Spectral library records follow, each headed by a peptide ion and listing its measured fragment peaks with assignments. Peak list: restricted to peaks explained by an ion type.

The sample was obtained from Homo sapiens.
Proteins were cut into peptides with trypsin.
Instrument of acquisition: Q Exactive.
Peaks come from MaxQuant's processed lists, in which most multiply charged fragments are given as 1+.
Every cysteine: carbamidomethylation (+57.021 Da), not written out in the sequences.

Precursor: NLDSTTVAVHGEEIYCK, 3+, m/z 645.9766
(136.08, 45) imm. Y
(200.14, 100) a(2)
(228.13, 34) b(2)
(307.14, 9) y(2)
(470.20, 6) y(3)
(518.23, 15) y(8)(2+)
(603.29, 6) y(10)(2+)
(797.38, 22) y(14)(2+)
(898.39, 17) y(7)
(1035.44, 29) y(8)
(1205.55, 17) y(10)
(1405.68, 11) y(12)
(1506.73, 17) y(13)
(1708.78, 95) y(15)
Posterior probability: 99%